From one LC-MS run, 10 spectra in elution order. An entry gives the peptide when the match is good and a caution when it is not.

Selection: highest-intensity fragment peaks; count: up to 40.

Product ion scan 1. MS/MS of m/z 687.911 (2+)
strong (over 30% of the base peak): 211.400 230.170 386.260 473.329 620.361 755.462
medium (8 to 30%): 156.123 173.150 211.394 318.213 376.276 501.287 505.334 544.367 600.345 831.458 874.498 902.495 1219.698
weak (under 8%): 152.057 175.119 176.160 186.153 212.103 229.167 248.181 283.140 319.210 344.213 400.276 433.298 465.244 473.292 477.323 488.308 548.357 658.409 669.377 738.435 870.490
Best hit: FK(+229.16)DPNAPK(+229.16) - firm
PTMs: a TMT 6/10/11-plex tag on K2 and a TMT 6/10/11-plex tag on K8 | Share of listed intensity explained: 71% | Backbone bonds with an ion: 6 of 7 | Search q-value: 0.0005 | Precursor neutral mass: 1373.807 Da
What each peak is:
| m/z | ion |
|---|---|
| 212.103 | int PN |
| 230.170 | whole tag |
| 283.140 | int PNA |
| 376.276 | y1 |
| 473.292 | int K(+229.16)D |
| 473.329 | y2 |
| 488.308 | b2-NH3 |
| 505.334 | b2 |
| 544.367 | y3 |
| 620.361 | b3 |
| 658.409 | y4 |
| 738.435 | y5-NH3 |
| 755.462 | y5 |
| 831.458 | b5 |
| 870.490 | y6 |
| 874.498 | a6 |
| 902.495 | b6 |

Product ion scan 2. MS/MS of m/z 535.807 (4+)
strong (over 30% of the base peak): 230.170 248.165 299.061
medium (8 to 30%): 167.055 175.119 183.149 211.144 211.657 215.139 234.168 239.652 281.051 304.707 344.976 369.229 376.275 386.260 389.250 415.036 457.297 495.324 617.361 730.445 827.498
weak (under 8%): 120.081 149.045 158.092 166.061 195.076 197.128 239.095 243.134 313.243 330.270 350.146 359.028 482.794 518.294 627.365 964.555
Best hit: (+229.16)-KHLEINPDHPIVETLR - good; or K(+229.16)HLEINPDHPIVETLR - speculative
PTMs: a TMT 6/10/11-plex tag on the N-terminus | Share of listed intensity explained: 56% | Backbone bonds with an ion: 11 of 15 | From protein: Heat shock protein HSP 90-beta (Hsp90ab1, P11499) | Location: 624-639 | Taxon: Mus musculus | Precursor neutral mass: 2139.199 Da
What each peak is, assuming the first:
| m/z | ion |
|---|---|
| 158.092 | y1-NH3 |
| 175.119 | y1 |
| 230.170 | whole tag |
| 239.652 | b2-NH3(2+) |
| 248.165 | b2(2+) |
| 304.707 | b3(2+) |
| 330.270 | a1 |
| 350.146 | int PDH |
| 369.229 | b4(2+) |
| 389.250 | y3 |
| 482.794 | b6(2+) |
| 495.324 | b2 |
| 518.294 | y4 |
| 617.361 | y5 |
| 730.445 | y6 |
| 827.498 | y7 |
| 964.555 | y8 |

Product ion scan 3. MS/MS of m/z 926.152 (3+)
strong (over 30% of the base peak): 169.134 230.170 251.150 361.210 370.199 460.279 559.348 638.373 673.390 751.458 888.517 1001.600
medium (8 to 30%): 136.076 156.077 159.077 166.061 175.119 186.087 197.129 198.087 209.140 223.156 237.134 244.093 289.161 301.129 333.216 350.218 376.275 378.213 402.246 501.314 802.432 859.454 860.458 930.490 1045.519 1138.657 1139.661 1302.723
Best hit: (+229.16)-MVVNEGADGGQSVYHIHLHVLGGR at M+2 - firm
PTMs: a TMT 6/10/11-plex tag on the N-terminus | Share of listed intensity explained: 83% | Backbone bonds with an ion: 17 of 23 | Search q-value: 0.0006 | From protein: Adenosine 5'-monophosphoramidase HINT1 (Hint1, P70349) | Location: 96-119 | Taxon: Mus musculus | Precursor neutral mass: 2775.434 Da (M+2 peak)
What each peak is:
| m/z | ion |
|---|---|
| 136.076 | imm(Y) |
| 175.119 | y1 |
| 186.087 | int GQ |
| 209.140 | int HV-CO |
| 223.156 | int HI-CO |
| 230.170 | whole tag |
| 237.134 | int HV |
| 244.093 | int NE |
| 251.150 | int HI |
| 289.161 | y3 |
| 301.129 | int YH |
| 333.216 | a1 |
| 350.218 | int LHV |
| 361.210 | b1 |
| 402.246 | y4 |
| 460.279 | b2 |
| 501.314 | y5 |
| 559.348 | b3 |
| 638.373 | y6 |
| 673.390 | b4 |
| 751.458 | y7 |
| 802.432 | b5 |
| 859.454 | b6 |
| 860.458 | b6 iso1 |
| 888.517 | y8 |
| 930.490 | b7 |
| 1001.600 | y9 |
| 1045.519 | b8 |
| 1138.657 | y10 |
| 1139.661 | y10 iso1 |

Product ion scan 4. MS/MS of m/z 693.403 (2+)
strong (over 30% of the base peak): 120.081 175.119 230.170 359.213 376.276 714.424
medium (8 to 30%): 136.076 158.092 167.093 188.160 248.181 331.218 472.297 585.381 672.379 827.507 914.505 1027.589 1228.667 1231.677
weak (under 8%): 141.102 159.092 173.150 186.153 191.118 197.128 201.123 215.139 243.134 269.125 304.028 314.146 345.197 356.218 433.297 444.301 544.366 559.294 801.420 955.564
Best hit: (+229.16)-EILELAGNAAR - firm
PTMs: a TMT 6/10/11-plex tag on the N-terminus | Share of listed intensity explained: 61% | Backbone bonds with an ion: 7 of 10 | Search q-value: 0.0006 | Precursor neutral mass: 1384.791 Da | Peptide ends: one end was not made by the enzyme
What each peak is:
| m/z | ion |
|---|---|
| 158.092 | y1-NH3 |
| 175.119 | y1 |
| 215.139 | int LE-CO |
| 230.170 | whole tag |
| 243.134 | int LE |
| 314.146 | int AGNA |
| 331.218 | a1 |
| 356.218 | int ILE |
| 359.213 | b1 |
| 444.301 | a2 |
| 472.297 | b2 |
| 559.294 | y6 |
| 585.381 | b3 |
| 672.379 | y7 |
| 714.424 | b4 |
| 801.420 | y8 |
| 827.507 | b5 |
| 914.505 | y9 |
| 955.564 | b7 |
| 1027.589 | y10 |

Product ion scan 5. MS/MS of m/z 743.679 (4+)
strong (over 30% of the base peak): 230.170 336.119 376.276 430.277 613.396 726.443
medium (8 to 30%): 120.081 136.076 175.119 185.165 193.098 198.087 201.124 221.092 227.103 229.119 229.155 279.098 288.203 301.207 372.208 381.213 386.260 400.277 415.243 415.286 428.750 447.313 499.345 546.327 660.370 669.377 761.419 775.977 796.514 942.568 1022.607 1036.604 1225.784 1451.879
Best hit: K(+229.16)GMNTLVGYDLVPEPK(+229.16)IIDAALR - fair; or (+229.16)-KGMNTLVGYDLVPEPK(+229.16)IIDAALR - speculative
From protein: Cytochrome c oxidase subunit 5A, mitochondrial (Cox5a, P12787) | Location: 68-90 | Taxon: Mus musculus | Precursor neutral mass: 2970.687 Da
What each peak is, assuming the first:
| m/z | ion |
|---|---|
| 136.076 | imm(Y) |
| 175.119 | y1 |
| 193.098 | int GY-CO |
| 201.124 | int DL-CO |
| 221.092 | int GY |
| 227.103 | int PE |
| 229.119 | int DL |
| 230.170 | whole tag |
| 279.098 | int YD |
| 288.203 | y2 |
| 336.119 | int GYD |
| 372.208 | b5-H2O(2+) |
| 381.213 | b5(2+) |
| 415.286 | b2 |
| 428.750 | b6-H2O(2+) |
| 430.277 | y4 |
| 546.327 | b3 |
| 613.396 | y9(2+) |
| 660.370 | b4 |
| 726.443 | y11(2+) |
| 761.419 | b5 |
| 775.977 | y12(2+) |
| 796.514 | int PK(+229.16)IID |
| 1225.784 | y9 |
| 1451.879 | y11 |

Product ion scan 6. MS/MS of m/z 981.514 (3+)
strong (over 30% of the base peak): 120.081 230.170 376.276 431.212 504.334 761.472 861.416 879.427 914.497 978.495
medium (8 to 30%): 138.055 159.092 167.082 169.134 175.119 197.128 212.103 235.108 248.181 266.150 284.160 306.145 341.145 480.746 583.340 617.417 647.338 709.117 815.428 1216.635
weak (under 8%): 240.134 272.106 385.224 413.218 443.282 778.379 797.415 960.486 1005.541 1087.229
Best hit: (+229.16)-GVGM(+15.99)GMTVPVSFAVFPNEDGSLQK(+229.16) at M+1 - good
PTMs: a TMT 6/10/11-plex tag on the N-terminus, oxidation on M4 and a TMT 6/10/11-plex tag on K24 | Share of listed intensity explained: 79% | Backbone bonds with an ion: 11 of 23 | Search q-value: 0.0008 | From protein: Heme-binding protein 1 (Hebp1, A0A140T8J4) | Location: 73-96 | Taxon: Mus musculus | Precursor neutral mass: 2941.520 Da (M+1 peak)
What each peak is:
| m/z | ion |
|---|---|
| 120.081 | imm(F) |
| 169.134 | int VP-CO |
| 197.128 | int VP |
| 212.103 | int PN |
| 230.170 | whole tag |
| 235.108 | int SF |
| 266.150 | int PVS-H2O |
| 284.160 | int PVS |
| 306.145 | int SFA |
| 341.145 | int PNE |
| 376.276 | y1 |
| 443.282 | b3 |
| 504.334 | y2 |
| 583.340 | b5-CH4SO |
| 617.417 | y3 |
| 647.338 | b5 |
| 761.472 | y5 |
| 778.379 | b6 |
| 815.428 | b7-CH4SO |
| 861.416 | b7-H2O |
| 879.427 | b7 |
| 914.497 | b8-CH4SO |
| 960.486 | b8-H2O |
| 978.495 | b8 |
| 1005.541 | y7 |
| 1216.635 | y9 |

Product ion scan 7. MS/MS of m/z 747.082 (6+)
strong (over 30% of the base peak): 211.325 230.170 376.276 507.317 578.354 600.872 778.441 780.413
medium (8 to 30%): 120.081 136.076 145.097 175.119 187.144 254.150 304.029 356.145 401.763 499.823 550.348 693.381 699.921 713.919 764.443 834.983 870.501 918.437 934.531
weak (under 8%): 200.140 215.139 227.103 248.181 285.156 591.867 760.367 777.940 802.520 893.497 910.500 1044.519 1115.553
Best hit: (+229.16)-QSK(+229.16)PVTTP(+15.99)EEIAQVATISANGDK(+229.16)DIGNIISDAMK(+229.16) at M+3 - fair
Precursor neutral mass: 4476.448 Da (M+3 peak)
What each peak is:
| m/z | ion |
|---|---|
| 187.144 | int TI-CO |
| 215.139 | int TI |
| 230.170 | whole tag |
| 285.156 | int IGN |
| 376.276 | y1 |
| 401.763 | b3(2+) |
| 499.823 | b5(2+) |
| 507.317 | y2 |
| 550.348 | b6(2+) |
| 578.354 | y3 |
| 591.867 | b7-H2O(2+) |
| 600.872 | b7(2+) |
| 693.381 | y4 |
| 780.413 | y5 |
| 802.520 | b3 |
| 893.497 | y6 |

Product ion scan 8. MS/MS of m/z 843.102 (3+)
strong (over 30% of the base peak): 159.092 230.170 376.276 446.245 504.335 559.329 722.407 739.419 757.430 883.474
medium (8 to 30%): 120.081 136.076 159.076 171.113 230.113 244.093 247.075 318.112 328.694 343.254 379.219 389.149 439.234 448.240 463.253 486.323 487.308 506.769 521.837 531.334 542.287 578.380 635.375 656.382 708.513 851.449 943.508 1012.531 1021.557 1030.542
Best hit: (+229.16)-TDLPTWSAAM(+15.99)DAGLESMQK(+229.16) at M+1 - good
PTMs: a TMT 6/10/11-plex tag on the N-terminus, oxidation on M10 and a TMT 6/10/11-plex tag on K19 | Share of listed intensity explained: 75% | Backbone bonds with an ion: 12 of 18 | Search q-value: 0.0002 | From protein: Triokinase/FMN cyclase (Tkfc, Q8VC30) | Location: 466-484 | Taxon: Mus musculus | Precursor neutral mass: 2526.284 Da (M+1 peak)
What each peak is:
| m/z | ion |
|---|---|
| 159.076 | int SA |
| 159.092 | imm(W) |
| 171.113 | int GL |
| 230.113 | int SAA |
| 230.170 | whole tag |
| 244.093 | int DAG |
| 376.276 | y1 |
| 446.245 | b2 |
| 486.323 | y2-H2O |
| 487.308 | y2-NH3 |
| 504.335 | y2 |
| 531.334 | a3 |
| 559.329 | b3 |
| 635.375 | y3 |
| 656.382 | b4 |
| 722.407 | y4 |
| 739.419 | b5-H2O |
| 757.430 | b5 |
| 851.449 | y5 |
| 943.508 | b6 |
| 1012.531 | b7-H2O |
| 1021.557 | y7 |
| 1030.542 | b7 |

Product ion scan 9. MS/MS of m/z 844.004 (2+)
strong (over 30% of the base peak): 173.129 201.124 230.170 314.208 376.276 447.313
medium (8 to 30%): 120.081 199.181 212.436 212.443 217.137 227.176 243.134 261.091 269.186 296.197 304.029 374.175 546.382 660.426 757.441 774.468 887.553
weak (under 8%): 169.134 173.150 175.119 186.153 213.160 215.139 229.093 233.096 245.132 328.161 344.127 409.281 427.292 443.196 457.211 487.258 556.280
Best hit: TVLIMELINNVAK(+229.16) - firm
PTMs: a TMT 6/10/11-plex tag on K13 | Share of listed intensity explained: 87% | Backbone bonds with an ion: 9 of 12 | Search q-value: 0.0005 | From protein: ATP synthase F(1) complex catalytic subunit beta, mitochondrial (Atp5f1b, P56480) | Location: 213-225 | Taxon: Mus musculus | Precursor neutral mass: 1685.993 Da
What each peak is:
| m/z | ion |
|---|---|
| 173.129 | a2 |
| 199.181 | int LI-CO |
| 201.124 | b2 |
| 213.160 | int VL |
| 215.139 | int EL-CO |
| 217.137 | int IM-CO |
| 227.176 | int LI |
| 229.093 | int NN |
| 230.170 | whole tag |
| 233.096 | int ME-CO |
| 243.134 | int EL |
| 245.132 | int IM |
| 261.091 | int ME |
| 296.197 | b3-H2O |
| 314.208 | b3 |
| 328.161 | int NNV |
| 374.175 | int IME |
| 376.276 | y1 |
| 409.281 | b4-H2O |
| 427.292 | b4 |
| 447.313 | y2 |
| 487.258 | int LIME |
| 546.382 | y3 |
| 660.426 | y4 |
| 757.441 | y5-NH3 |
| 774.468 | y5 |
| 887.553 | y6 |

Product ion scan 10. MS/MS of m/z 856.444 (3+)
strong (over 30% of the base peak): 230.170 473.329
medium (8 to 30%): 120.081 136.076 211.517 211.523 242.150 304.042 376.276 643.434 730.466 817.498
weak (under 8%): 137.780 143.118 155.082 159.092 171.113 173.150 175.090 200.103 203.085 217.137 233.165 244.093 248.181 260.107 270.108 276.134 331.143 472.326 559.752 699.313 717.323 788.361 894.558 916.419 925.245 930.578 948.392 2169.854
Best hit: VAMQDATAQMAMLQFISSGLPK(+229.16) - good
PTMs: a TMT 6/10/11-plex tag on K22 | Share of listed intensity explained: 72% | Backbone bonds with an ion: 10 of 21 | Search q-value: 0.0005 | From protein: Aconitate hydratase, mitochondrial (Aco2, Q99KI0) | Location: 96-117 | Taxon: Mus musculus | Precursor neutral mass: 2566.310 Da
What each peak is:
| m/z | ion |
|---|---|
| 120.081 | imm(F) |
| 143.118 | a2 |
| 171.113 | b2 |
| 175.090 | int AM-CO |
| 200.103 | int AQ |
| 203.085 | int AM |
| 230.170 | whole tag |
| 242.150 | int LQ |
| 244.093 | int QD |
| 260.107 | int MQ |
| 276.134 | int QF |
| 331.143 | int AMQ |
| 376.276 | y1 |
| 473.329 | y2 |
| 643.434 | y4 |
| 699.313 | b7-H2O |
| 717.323 | b7 |
| 730.466 | y5 |
| 788.361 | b8 |
| 817.498 | y6 |
| 916.419 | b9 |
| 930.578 | y7 |

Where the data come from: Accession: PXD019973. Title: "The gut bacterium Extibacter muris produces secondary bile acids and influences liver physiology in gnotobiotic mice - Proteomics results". Origin (species): Mus musculus. Mice were colonized from birth with the minimal microbiota Oligo-MM with or without Extibacter muris and fed a low-fat or high-fat diet for eight weeks. Liver proteomes were measured by TMT-labelled untargeted proteomics to assess the effect of E. muris colonization. Experimental condition: material: liver. Protease for the digest: trypsin. Analysis was carried out on Q Exactive HF.